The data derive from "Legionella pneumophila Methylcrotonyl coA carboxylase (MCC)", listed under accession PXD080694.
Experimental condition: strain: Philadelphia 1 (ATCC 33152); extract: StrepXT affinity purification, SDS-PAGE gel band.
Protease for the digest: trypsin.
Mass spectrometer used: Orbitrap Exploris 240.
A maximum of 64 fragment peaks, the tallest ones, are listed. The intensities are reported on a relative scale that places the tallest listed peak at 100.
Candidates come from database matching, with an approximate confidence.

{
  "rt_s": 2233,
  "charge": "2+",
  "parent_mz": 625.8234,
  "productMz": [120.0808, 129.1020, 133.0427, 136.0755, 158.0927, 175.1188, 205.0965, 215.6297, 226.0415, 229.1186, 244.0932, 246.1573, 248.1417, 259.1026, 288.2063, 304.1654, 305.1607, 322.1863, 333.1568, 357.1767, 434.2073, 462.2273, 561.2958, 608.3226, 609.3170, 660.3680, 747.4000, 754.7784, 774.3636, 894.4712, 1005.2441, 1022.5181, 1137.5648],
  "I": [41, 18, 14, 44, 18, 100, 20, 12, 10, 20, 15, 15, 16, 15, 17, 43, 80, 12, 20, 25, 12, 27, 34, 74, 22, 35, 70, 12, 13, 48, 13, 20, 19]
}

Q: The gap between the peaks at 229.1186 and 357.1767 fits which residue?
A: Delta = 128.0581; match: glutamine (Q) (residue mass 128.0586).

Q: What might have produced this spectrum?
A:
#1 IDQFSVVSEAR - 99%

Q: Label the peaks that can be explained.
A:
m/z 120.0808: immonium F
m/z 158.0927: y1-NH3
m/z 175.1188: y1
m/z 229.1186: b2
m/z 244.0932: DQ internal
m/z 246.1573: y2
m/z 357.1767: b3
m/z 462.2273: y4
m/z 561.2958: y5
m/z 660.3680: y6
m/z 747.4000: y7
m/z 894.4712: y8
m/z 1022.5181: y9
m/z 1137.5648: y10

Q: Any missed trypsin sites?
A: No, none.

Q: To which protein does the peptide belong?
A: ATP synthase subunit alpha 2 (atpA2, Q5ZR99, Legionella pneumophila), residues 20 to 30.